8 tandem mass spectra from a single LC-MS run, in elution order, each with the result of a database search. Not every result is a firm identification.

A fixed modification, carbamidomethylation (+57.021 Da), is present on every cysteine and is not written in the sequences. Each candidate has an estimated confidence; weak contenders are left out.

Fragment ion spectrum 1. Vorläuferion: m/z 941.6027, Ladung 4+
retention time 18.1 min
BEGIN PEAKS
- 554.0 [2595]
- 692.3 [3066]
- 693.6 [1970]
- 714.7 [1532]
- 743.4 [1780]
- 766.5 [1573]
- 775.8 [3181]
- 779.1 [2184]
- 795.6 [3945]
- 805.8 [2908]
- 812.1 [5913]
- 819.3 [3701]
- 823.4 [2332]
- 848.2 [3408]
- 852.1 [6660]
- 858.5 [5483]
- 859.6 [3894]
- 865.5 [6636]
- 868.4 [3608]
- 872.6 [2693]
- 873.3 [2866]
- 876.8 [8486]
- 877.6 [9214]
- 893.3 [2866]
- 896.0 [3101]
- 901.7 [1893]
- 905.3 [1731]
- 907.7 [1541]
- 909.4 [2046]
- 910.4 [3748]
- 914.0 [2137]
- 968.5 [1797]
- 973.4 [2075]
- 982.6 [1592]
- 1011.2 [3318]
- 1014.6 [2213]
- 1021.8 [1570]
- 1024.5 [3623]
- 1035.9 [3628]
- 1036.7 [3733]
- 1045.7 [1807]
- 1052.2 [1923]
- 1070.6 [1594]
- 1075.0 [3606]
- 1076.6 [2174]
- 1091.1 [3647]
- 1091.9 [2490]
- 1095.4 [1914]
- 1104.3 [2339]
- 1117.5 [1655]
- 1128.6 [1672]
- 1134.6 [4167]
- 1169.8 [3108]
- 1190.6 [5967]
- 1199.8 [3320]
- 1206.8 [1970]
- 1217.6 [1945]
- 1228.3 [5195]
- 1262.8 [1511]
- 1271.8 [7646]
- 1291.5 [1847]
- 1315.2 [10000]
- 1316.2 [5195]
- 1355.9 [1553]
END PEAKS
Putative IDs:
- CPPVSSCCSVSSGGCCGSSSGGGCSSGGGGCCLSHHR selected as M+1, good, 90%
Modified residues: only the fixed ones
Formula: C137H220N52O57S8
Share of listed intensity explained: 26%
Bond coverage: 10 of 36
Protein: Late cornified envelope protein 1A (LCE1A, Q5T7P2)
Position in protein: 37-73
Annotation: y27++ (1315.2); y26++ (1271.8); y25++ (1228.3); b10 (1134.6); y25+++ (819.3); y22++ (1091.1); y32+++ (1075.0); y26+++ (848.2); y24++ (1199.8); y21++ (1011.2); y16++ (823.4); y20++ (982.6); y14++ (766.5); b20-H2O++ (1021.8)

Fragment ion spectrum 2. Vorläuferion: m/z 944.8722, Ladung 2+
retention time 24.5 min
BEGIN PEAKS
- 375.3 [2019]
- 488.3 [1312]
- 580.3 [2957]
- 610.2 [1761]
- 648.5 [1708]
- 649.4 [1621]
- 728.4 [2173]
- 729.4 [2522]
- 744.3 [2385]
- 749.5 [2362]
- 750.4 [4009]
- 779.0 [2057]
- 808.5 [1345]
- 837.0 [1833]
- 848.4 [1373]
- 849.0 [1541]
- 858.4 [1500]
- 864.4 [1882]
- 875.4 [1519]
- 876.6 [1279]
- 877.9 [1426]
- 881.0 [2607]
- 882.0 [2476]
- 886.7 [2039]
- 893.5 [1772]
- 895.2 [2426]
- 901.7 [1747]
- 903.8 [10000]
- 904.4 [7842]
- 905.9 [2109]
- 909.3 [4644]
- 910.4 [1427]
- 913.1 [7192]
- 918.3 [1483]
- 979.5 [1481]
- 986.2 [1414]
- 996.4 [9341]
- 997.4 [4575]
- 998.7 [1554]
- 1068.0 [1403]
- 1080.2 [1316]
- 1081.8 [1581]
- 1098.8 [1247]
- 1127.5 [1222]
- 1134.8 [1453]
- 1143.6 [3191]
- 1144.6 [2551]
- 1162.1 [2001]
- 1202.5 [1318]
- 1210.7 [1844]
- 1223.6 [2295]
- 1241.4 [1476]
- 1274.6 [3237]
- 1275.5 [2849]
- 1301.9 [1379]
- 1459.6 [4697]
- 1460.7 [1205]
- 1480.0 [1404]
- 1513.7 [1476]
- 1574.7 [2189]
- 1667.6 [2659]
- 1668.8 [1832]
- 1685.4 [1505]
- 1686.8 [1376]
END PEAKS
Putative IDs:
- QGEN[+0.9840]GQMM[+15.9949]SCTCLGNGK, tentative, 45%
- QGEN[+0.9840]GQM[+15.9949]MSCTCLGNGK, tentative, 45%
Protein: Fibronectin (FN1, P02751)
Position in protein: 2358-2374
Annotation (first sequence): y9 (996.4); y13 (1459.6); y8 (909.3); y9 isotope (997.4); y11 (1274.6); y10 (1143.6); y11 isotope (1275.5); b15-H2O (1667.6); y16++ (881.0); y10 isotope (1144.6); b7-NH3 (729.4); y7 (749.5); b11-H2O (1223.6); y14 (1574.7); b7-H2O (728.4); y4 (375.3); b15-H2O isotope (1668.8); b8 (893.5); y6 (648.5); b8-H2O (875.4); y9-NH3 (979.5); y8 isotope (910.4); y5 (488.3); y13 isotope (1460.7)

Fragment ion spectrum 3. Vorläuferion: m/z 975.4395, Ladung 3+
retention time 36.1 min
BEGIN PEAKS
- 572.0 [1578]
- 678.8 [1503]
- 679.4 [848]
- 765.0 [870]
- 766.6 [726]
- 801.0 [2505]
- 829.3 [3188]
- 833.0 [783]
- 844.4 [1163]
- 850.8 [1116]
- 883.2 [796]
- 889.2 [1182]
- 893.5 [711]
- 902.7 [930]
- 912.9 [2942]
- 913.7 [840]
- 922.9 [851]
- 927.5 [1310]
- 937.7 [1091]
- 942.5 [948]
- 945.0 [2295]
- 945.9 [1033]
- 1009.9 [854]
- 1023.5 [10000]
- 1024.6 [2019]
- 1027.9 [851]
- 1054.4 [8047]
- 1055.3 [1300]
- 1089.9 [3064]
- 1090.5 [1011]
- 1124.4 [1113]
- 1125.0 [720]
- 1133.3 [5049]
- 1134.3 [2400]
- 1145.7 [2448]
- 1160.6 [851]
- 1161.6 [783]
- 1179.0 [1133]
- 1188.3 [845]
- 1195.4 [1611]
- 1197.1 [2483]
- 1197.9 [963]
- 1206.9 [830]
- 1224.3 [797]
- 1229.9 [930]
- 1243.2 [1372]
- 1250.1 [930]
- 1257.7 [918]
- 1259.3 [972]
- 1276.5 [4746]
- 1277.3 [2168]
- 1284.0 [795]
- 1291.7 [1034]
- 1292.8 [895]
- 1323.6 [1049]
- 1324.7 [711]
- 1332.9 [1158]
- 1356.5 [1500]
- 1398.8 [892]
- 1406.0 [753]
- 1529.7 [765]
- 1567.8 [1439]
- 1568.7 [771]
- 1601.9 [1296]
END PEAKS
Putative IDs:
- TSALSAKSCESNSPFPVHPGTAECCTK selected as M+1, fair, 80%
- TSALSAKSCESN[+0.9840]SPFPVHPGTAECCTK, speculative, 5%
Protein: Vitamin D-binding protein (GC, P02774)
Position in protein: 88-114
Annotation (first sequence): y9 (1023.5); y20++ (1133.3); y23++ (1276.5); y19++ (1089.9); y14++ (801.0); y21++ (1197.1); y17++ (945.0); y9 isotope (1024.6); y12++ (678.8); y12 (1356.5); b15 (1567.8); y15++ (844.4); y24++ (1332.9); b23++ (1179.0); b13 (1323.6); y18++ (1009.9); b20++ (1027.9); y10 (1160.6); b16++ (833.0); y10 isotope (1161.6); b15 isotope (1568.7); b13 isotope (1324.7)

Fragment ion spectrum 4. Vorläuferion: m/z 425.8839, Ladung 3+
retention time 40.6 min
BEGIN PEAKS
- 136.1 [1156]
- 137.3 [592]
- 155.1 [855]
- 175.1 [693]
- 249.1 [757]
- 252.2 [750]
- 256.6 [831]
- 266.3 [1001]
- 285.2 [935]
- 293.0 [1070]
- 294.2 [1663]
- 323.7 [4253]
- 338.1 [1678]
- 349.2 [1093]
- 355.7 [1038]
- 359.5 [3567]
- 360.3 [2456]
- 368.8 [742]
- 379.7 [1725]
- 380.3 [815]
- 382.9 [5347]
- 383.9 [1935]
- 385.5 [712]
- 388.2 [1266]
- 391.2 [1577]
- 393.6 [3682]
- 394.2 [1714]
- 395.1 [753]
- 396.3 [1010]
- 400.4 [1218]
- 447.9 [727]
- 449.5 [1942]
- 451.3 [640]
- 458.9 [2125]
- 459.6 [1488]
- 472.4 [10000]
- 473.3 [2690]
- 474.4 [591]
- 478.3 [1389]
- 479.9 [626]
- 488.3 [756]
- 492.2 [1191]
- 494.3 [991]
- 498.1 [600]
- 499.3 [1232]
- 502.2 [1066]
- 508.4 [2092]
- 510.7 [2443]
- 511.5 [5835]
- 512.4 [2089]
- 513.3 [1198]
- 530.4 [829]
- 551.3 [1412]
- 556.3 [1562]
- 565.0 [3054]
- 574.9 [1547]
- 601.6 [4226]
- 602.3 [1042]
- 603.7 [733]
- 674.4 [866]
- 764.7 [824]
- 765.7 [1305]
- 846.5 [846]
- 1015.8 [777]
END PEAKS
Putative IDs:
- N[+0.9840]HMQYEIVIK, tentative, 50%
- NHMQ[+0.9840]YEIVIK, speculative, 20%
- NHMQYEIVIK selected as M+1, speculative, 10%
Annotation (first sequence): y4 (472.4); y6++ (382.9); y5 (601.6); y3 (359.5); y4 isotope (473.3); b7++ (459.6); Imm-Y (136.1); b4-H2O (494.3); y6 (764.7)

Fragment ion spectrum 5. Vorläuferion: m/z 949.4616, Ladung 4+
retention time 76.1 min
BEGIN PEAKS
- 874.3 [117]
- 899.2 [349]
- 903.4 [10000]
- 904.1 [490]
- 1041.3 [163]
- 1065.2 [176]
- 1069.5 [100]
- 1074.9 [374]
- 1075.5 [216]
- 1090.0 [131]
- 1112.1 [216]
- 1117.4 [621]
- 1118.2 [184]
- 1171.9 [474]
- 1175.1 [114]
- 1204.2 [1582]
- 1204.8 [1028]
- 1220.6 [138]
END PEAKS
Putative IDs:
- ISSDLDGHPVPKQAFTDVATGSLGQGLGAACGM[+15.9949]AYTGK selected as M+1, speculative, 30%
Annotation: y8 (903.4)

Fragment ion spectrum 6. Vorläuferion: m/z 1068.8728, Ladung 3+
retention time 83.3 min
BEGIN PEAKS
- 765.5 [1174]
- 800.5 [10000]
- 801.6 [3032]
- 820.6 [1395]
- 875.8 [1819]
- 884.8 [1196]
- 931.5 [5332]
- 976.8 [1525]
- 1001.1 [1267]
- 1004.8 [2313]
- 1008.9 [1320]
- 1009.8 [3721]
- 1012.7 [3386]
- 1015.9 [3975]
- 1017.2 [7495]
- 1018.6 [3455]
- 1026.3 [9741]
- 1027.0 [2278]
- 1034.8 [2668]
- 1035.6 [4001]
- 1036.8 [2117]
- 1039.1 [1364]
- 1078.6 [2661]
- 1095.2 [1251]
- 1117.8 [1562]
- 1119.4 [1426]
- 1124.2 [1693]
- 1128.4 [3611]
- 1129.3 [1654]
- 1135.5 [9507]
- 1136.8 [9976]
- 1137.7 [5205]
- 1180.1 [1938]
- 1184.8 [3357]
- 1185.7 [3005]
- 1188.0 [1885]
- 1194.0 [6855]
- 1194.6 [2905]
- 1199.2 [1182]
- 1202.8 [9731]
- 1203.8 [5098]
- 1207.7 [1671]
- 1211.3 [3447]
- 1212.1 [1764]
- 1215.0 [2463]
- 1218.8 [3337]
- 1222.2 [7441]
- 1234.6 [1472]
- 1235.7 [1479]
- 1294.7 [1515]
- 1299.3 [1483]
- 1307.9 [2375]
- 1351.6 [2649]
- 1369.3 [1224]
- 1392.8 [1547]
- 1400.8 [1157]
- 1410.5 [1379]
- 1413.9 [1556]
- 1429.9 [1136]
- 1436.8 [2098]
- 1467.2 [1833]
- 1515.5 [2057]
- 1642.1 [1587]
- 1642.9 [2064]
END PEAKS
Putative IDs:
- HQGTITVNEEGTQATTVTTVGFMPLSTQVR selected as M+1, fair, 65%
- HQGTITVN[+0.9840]EEGTQATTVTTVGFMPLSTQVR, speculative, 10%
- HQGTITVNEEGTQ[+0.9840]ATTVTTVGFMPLSTQVR, speculative, 5%
Protein: Heparin cofactor 2 (SERPIND1, P05546)
Position in protein: 439-468
Annotation (first sequence): y7 (800.5); b23++ (1202.8); y10 (1135.5); y8 (931.5); y7 isotope (801.6); y9 (1078.6); b26++ (1351.6); b25++ (1307.9); y13 (1436.8); b29++ (1515.5); b27-H2O++ (1392.8); y11 (1234.6); b17++ (884.8)

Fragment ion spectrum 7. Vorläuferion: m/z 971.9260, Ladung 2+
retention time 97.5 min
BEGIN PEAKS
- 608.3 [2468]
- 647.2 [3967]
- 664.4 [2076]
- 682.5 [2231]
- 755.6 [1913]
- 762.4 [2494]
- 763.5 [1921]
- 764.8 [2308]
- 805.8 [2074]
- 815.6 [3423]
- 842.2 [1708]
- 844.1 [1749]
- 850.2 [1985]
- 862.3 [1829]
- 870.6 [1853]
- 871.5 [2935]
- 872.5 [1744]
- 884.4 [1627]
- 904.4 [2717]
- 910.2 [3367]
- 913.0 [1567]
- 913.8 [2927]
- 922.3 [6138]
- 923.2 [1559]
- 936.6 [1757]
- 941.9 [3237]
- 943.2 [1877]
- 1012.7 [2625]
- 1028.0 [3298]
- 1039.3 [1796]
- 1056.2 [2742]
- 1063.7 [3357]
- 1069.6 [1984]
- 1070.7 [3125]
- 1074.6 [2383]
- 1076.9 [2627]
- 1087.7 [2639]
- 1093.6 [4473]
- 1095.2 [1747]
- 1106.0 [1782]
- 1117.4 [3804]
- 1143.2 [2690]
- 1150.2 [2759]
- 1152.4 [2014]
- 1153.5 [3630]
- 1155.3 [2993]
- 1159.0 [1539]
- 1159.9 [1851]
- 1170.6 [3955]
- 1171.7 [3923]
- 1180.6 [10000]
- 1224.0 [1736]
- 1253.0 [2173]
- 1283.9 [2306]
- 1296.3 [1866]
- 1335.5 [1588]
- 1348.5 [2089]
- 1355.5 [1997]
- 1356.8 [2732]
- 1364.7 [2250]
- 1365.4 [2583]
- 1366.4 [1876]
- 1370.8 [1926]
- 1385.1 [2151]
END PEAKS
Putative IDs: no reliable match

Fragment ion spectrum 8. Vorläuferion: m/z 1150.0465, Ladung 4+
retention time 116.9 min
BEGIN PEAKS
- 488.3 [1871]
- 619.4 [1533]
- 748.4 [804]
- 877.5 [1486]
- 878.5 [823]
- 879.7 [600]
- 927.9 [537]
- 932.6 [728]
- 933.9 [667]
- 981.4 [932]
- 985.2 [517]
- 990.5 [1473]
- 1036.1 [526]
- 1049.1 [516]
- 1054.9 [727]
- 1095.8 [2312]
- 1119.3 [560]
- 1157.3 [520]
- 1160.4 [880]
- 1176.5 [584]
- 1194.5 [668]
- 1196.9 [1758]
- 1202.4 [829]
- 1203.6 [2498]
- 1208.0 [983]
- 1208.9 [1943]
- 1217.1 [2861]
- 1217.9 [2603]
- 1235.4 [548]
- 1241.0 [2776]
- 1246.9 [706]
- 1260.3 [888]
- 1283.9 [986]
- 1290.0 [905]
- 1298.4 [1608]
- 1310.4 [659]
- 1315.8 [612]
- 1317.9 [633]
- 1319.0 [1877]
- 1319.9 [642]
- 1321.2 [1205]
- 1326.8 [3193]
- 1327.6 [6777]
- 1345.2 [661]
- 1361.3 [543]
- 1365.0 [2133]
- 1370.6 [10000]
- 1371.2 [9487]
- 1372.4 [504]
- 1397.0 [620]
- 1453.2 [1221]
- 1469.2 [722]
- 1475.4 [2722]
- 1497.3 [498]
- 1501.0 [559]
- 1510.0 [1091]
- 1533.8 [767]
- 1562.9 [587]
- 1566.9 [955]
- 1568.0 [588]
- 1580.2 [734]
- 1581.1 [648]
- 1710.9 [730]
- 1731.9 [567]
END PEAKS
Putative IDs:
- LEPGKEYLIMGLDGATYDLEGHPQYLLDSNSWIEEMPSER selected as M+1, good, 90%
Modified residues: none
Formula: C204H307N49O68S2
Share of listed intensity explained: 34%
Bond coverage: 13 of 39
Annotation: b36+++ (1370.6); b35+++ or b12-H2O (1326.8); b33+++ (1241.0); y4 (488.3); y5 (619.4); y7 (877.5); y8 (990.5); b26++ (1453.2); b34+++ (1283.9); b28++ (1566.9); b22++ (1202.4); y7 isotope (878.5); y6 (748.4); b31++ (1710.9); y20++ (1194.5); y22++ (1315.8); y9 (1176.5); y16++ (985.2); y17++ (1049.1)

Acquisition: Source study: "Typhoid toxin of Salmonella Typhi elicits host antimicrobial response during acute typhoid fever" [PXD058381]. Sample: Homo sapiens. Plasma proteomics of human participants challenged with wild-type toxigenic or toxin-negative Salmonella Typhi, compared with uninfected baseline samples. The study asks which host proteins are released in response to typhoid toxin during bacteraemia. Experimental condition: material: blood plasma, immunodepleted of 14 abundant proteins. enzyme=trypsin. The peptide ions were fragmented by CID; the mass spectrometer was LTQ Orbitrap Elite. MS2 resolution: low (0.5 m/z tolerance).